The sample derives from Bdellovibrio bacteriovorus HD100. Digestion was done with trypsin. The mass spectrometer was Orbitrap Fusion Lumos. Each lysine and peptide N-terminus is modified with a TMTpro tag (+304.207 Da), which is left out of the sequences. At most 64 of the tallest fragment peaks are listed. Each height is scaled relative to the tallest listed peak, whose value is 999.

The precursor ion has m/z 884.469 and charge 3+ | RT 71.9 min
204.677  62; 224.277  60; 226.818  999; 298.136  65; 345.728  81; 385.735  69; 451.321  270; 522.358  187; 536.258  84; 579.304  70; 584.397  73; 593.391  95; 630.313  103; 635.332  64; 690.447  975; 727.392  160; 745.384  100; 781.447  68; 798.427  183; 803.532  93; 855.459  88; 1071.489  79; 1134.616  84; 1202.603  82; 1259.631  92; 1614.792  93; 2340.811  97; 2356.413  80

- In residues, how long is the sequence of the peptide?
  20 residues.

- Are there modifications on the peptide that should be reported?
  Yes, it carries oxidation on M7 and oxidation on M14.

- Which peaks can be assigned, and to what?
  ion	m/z
y1 +K	451.321
y2 +A	522.358
y3 +A	593.391
y4 +P	690.447
y4²⁺	345.728
y5 +I	803.532
b4	727.392
b5 +A	798.427
b6 +G	855.459
b9 +M(ox)SI	1202.603
b10 +G	1259.631

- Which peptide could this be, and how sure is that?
  1. YSTAAGM(ox)SIGIDDM(ox)VIPAAK - almost certain

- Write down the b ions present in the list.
  b4, b5, b6, b9 and b10.

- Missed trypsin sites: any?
  Missed cleavages: none.

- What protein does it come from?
  DNA-directed RNA polymerase subunit beta' (rpoC, Q6MJ10), residues 618 to 637.

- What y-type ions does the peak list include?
  y1, y2, y3, y4 and y5.